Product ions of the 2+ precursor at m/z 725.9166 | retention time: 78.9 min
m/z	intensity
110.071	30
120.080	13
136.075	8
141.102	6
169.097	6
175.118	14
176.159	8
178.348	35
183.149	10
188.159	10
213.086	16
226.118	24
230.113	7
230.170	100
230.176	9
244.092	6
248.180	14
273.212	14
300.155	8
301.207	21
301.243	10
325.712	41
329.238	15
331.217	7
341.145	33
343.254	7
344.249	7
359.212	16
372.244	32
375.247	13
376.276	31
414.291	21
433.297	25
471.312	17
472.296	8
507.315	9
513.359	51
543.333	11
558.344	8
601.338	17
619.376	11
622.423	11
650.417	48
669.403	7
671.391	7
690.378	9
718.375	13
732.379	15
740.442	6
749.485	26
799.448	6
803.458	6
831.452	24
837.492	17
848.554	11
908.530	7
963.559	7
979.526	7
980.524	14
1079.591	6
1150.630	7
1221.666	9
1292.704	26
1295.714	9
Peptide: [+229.1629]-EIEMVIMK[+229.1629] (0.90)
Formula: C59[13C]8H117N11[15N]2O17S2 | Matched intensity: 22% | Source protein: Protein CLEC16A (Clec16a, Q80U30) | Organism: Mus musculus
What each peak is: cleaved tag (230.170) | a1 (331.217) | b1 (359.212) | y1 (376.276) | b2 (472.296) | y2 (507.315) | b3 (601.338) | b4 (732.379) | a5 (803.458) | b5 (831.452)
Apparently also in the isolation window: [+229.1629]-AAVSC[+57.0215]LWGK[+229.1629] (2+, m/z 725.42): b2 (372.244) | y2 (433.297) | b3 (471.312) | b4 (558.344) | y3 (619.376) | b5 (718.375) | y6 (979.526)

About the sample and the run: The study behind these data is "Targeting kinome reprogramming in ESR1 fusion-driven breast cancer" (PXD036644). Species listed for the study: Homo sapiens and Mus musculus. The sample: material: patient-derived xenograft tumor; clinical group: ER-positive breast cancer; fraction: 05. Digestion enzyme: trypsin. Instrument used: LTQ Orbitrap. Fragmentation used: HCD.